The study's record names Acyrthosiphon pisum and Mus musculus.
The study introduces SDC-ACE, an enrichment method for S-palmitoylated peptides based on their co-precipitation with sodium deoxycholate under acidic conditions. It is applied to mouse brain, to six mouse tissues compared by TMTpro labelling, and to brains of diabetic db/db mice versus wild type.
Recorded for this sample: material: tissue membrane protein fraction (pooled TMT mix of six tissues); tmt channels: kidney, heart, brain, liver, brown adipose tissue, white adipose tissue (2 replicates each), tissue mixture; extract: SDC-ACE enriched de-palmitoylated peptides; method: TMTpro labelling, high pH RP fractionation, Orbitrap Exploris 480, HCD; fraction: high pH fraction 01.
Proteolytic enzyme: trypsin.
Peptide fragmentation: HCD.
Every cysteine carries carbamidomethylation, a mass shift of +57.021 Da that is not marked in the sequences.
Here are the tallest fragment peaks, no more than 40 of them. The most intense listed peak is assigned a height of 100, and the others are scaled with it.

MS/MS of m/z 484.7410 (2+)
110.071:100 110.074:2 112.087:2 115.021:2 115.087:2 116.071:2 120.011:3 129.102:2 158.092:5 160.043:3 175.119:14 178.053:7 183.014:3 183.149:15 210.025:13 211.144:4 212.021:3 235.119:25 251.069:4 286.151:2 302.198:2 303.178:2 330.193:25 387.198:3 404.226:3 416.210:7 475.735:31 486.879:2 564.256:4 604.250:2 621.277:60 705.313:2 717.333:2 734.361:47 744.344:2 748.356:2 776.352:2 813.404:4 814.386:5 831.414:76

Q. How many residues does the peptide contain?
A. Residues: 9.

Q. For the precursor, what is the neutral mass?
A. 967.467 Da, found by subtracting 1.00728 from the m/z and multiplying the difference by 2.

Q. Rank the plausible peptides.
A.
1) HPLGCTGAR (99%)

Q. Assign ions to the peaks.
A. 175.12: y1, 303.18: y3, 404.23: y4, 564.26: y5, 621.28: y6, 734.36: y7, 831.41: y8, 416.21: y8^2, 235.12: b2, 158.09: y1-17, 286.15: y3-17, 387.20: y4-17, 604.25: y6-17, 717.33: y7-17, 813.40: y8-18, 814.39: y8-17, 330.19: b3-18, 705.31: b7-18, 776.35: b8-18, 475.74: prec-18^2, 183.15: internal PL-28, 211.14: internal PL, 110.07: imm(H), 112.09: imm(R-17)

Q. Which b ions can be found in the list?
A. b2.